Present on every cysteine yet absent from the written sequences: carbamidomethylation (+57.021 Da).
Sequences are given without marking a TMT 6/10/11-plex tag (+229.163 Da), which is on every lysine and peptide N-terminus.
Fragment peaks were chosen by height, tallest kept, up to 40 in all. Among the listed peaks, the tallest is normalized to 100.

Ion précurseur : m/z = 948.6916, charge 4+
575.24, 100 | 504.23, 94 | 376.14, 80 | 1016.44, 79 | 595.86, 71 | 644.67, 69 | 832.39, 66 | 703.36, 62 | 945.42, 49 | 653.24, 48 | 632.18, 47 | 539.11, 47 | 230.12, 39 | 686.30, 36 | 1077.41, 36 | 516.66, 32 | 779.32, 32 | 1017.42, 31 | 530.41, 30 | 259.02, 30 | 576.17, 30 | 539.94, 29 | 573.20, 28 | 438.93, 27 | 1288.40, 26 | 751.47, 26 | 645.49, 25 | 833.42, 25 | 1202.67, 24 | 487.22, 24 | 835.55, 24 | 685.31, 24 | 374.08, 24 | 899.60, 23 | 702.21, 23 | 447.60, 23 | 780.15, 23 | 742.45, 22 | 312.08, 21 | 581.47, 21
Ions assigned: -
Sequence: no confident match
Measured neutral mass: 3790.737 Da

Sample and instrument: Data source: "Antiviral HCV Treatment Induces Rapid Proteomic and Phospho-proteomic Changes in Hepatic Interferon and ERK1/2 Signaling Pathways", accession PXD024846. The origin of the sample is Homo sapiens. Sample details: material: liver biopsy; clinical group: chronic hepatitis C virus infection; treatment: before and after direct-acting antiviral therapy mixed in TMT plex. Spectrometer: Orbitrap Fusion. The fragment scans are low resolution (about ±0.5 m/z).